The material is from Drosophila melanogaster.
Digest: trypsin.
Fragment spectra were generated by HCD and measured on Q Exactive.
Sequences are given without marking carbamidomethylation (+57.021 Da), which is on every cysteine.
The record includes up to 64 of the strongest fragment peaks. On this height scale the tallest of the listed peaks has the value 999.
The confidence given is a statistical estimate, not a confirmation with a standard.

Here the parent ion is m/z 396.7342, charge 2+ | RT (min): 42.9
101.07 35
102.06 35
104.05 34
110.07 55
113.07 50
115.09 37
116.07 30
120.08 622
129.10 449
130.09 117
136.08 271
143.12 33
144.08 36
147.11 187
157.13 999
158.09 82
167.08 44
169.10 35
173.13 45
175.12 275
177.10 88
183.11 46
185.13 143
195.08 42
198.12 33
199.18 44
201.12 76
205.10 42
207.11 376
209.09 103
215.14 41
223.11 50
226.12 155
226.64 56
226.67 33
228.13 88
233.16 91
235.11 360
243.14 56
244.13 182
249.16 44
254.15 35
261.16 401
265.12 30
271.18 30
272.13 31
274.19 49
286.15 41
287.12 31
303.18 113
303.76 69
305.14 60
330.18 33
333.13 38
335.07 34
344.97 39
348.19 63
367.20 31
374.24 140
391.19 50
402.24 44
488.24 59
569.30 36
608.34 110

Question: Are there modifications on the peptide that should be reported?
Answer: No modification to report.

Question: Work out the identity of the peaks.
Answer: y1 +K (147.11), y2 +N (261.16), y3 +L (374.24), y5 +SF (608.34), b2 +AI (185.13), y1-H2O (129.10), y1-NH3 (130.09), y2-H2O (243.14), y2-NH3 (244.13), b3-H2O (254.15), a2 (157.13), internal IS-CO (173.13), internal IS-H2O (183.11), internal IS (201.12), internal SF-CO (207.11), internal LN (228.13), internal SF (235.11), internal ISF-H2O (330.18), internal ISF (348.19), immonium F (120.08)

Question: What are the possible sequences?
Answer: {"AISFLNK": "probable"}

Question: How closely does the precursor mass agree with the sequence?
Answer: Referenced to the computed m/z of 396.7343, the error is -0.4 ppm.